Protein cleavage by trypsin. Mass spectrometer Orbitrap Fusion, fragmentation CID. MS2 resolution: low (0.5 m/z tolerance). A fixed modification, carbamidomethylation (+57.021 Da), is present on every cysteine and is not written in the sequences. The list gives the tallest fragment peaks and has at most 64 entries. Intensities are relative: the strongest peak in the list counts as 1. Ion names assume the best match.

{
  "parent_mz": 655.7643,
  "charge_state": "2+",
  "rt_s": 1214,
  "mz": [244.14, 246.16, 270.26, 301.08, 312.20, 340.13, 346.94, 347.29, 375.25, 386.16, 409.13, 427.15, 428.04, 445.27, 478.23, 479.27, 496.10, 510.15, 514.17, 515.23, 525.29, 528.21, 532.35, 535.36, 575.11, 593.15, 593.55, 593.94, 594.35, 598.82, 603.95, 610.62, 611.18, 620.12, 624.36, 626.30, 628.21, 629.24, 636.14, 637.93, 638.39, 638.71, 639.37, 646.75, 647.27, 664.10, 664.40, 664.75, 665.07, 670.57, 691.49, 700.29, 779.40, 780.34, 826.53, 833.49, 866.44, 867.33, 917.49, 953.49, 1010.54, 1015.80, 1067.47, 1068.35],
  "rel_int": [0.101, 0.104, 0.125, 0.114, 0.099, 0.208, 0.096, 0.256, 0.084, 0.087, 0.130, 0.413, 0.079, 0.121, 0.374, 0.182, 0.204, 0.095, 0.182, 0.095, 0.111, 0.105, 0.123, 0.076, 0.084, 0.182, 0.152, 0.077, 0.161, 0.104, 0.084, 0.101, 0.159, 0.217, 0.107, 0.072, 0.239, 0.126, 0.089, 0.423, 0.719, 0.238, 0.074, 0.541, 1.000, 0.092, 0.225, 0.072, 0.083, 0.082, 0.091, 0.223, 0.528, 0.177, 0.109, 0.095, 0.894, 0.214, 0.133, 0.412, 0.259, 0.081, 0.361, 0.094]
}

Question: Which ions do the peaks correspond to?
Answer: b3 at 244.14, y2 at 246.16, b4 at 301.08, b5-H2O at 340.13, y3 at 347.29, b6-H2O at 427.15, b6-H2O M+1 at 428.04, b6 at 445.27, y4 at 478.23, b7-H2O at 514.17, b7 at 532.35, y12²⁺ at 598.82, p-H2O²⁺ at 646.75, y6 at 664.40, b9-H2O at 700.29, y7 at 779.40, y7 M+1 at 780.34, b10 at 833.49, y8 at 866.44, y8 M+1 at 867.33, y9 at 953.49, y10 at 1010.54, y11 at 1067.47, y11 M+1 at 1068.35

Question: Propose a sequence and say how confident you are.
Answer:
1. GGEGGSSDADMTAR: 0.99

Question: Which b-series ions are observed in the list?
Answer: b3, b4, b6, b7 and b10.